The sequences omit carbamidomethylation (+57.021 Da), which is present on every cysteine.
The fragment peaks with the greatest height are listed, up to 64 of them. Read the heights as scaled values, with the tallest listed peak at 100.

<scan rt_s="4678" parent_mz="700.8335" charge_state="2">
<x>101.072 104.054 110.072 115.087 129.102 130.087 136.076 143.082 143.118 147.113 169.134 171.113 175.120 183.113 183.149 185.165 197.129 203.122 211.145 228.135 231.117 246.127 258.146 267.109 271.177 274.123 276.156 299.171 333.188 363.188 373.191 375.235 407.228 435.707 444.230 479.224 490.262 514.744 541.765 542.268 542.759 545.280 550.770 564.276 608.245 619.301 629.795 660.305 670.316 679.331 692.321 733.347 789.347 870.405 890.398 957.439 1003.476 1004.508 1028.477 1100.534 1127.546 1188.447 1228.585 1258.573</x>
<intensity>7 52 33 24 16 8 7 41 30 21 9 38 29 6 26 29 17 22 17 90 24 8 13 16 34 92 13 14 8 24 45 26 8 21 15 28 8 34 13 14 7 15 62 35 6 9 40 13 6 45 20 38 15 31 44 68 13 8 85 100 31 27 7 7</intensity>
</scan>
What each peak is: [(175.120, "y1"), (375.235, "y3"), (490.262, "y4"), (619.301, "y5"), (733.347, "y6"), (870.405, "y7"), (435.707, "y7^2"), (957.439, "y8"), (479.224, "y8^2"), (1028.477, "y9"), (514.744, "y9^2"), (1127.546, "y10"), (564.276, "y10^2"), (1258.573, "y11"), (629.795, "y11^2"), (143.082, "b1"), (274.123, "b2"), (373.191, "b3"), (444.230, "b4"), (115.087, "a1"), (246.127, "a2"), (692.321, "p-NH3^2"), (143.118, "VA-CO internal"), (171.113, "VA internal"), (203.122, "MV-CO internal"), (231.117, "MV internal"), (258.146, "VAS internal"), (104.054, "imm(M)"), (110.072, "imm(H)")]
Peptide matches: {"(+43.01)-VMVASHNEDTVR": "99%"}
Modified residues: carbamylation on the N-terminus
Elemental formula: C56H93N19O21S
Calculated monoisotopic mass: 1399.6514 Da
Precursor mass error: +0.7 ppm
Intensity explained: 55%
Neutral mass: 1399.652 Da
Order not fixed by the main ion series: T10-V11

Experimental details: Sample origin: Homo sapiens. The sample: material: cell line; strain: IGROV1. Digest: trypsin. Spectra were acquired by HCD fragmentation.